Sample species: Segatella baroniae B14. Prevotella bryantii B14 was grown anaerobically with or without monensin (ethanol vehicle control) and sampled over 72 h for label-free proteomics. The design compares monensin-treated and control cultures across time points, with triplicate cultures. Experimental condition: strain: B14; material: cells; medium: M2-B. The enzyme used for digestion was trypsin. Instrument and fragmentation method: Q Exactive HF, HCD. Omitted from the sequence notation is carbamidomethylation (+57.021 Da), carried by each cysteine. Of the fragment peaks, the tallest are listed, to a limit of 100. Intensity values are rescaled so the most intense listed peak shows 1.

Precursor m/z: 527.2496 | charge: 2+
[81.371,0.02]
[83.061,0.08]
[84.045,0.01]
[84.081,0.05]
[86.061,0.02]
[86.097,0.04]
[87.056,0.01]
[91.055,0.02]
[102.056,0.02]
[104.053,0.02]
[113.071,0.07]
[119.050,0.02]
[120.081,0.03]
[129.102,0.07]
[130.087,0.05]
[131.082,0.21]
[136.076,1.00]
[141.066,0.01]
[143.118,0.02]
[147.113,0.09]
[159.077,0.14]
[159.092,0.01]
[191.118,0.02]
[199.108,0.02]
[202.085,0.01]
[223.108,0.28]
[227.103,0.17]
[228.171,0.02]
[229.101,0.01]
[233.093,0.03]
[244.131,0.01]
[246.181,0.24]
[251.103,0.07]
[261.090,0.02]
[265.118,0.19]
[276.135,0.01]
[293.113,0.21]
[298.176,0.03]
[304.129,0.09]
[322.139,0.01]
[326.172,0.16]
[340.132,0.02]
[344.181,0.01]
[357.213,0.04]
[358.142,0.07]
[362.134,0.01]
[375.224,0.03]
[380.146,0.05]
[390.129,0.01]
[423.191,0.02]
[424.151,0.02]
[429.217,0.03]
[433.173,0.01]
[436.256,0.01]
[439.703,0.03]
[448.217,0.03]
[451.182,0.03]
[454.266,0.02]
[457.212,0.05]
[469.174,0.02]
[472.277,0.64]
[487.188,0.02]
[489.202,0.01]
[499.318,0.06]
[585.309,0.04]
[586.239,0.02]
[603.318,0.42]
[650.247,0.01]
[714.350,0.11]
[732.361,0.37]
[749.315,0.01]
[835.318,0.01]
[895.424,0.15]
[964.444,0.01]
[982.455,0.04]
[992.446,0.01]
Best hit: ASYEMPEVK (almost certain)
PTMs: none
Molecular formula: C46H72N10O16S
Theoretical neutral mass: 1052.4848 Da
Error: -0.2 ppm
Bond coverage: 8 of 8
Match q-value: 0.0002
From protein: Beta-galactosidase (PBR_1723, D8DW02)
Position in protein: 865-873
Taxon: Segatella baroniae
Residues whose order the peaks leave open: none
Assigned peaks: 84.045 = immonium E-H2O; 84.081 = immonium K-NH3; 102.056 = immonium E; 104.053 = immonium M; 129.102 = y1-H2O; 130.087 = y1-NH3; 131.082 = a2; 136.076 = immonium Y; 141.066 = b2-H2O; 147.113 = y1; 159.077 = b2; 199.108 = int PE-CO; 223.108 = int SY-CO; 227.103 = int PE; 228.171 = y2-H2O; 229.101 = int MP; 233.093 = int SY-H2O; 246.181 = y2; 251.103 = int SY; 261.090 = int EM; 265.118 = int YE-CO; 293.113 = int YE; 304.129 = b3-H2O; 322.139 = b3; 326.172 = int PEV; 340.132 = int EMP-H2O; 357.213 = y3-H2O; 358.142 = int EMP; 362.134 = int SYE-H2O; 375.224 = y3; 380.146 = int SYE; 423.191 = a4; 424.151 = int YEM; 433.173 = b4-H2O; 439.703 = y7-NH3++; 448.217 = y7++; 451.182 = b4; 454.266 = y4-H2O; 457.212 = int MPEV; 472.277 = y4; 487.188 = int EMPE; 585.309 = y5-H2O; 603.318 = y5; 714.350 = y6-H2O; 732.361 = y6; 895.424 = y7; 964.444 = y8-H2O; 982.455 = y8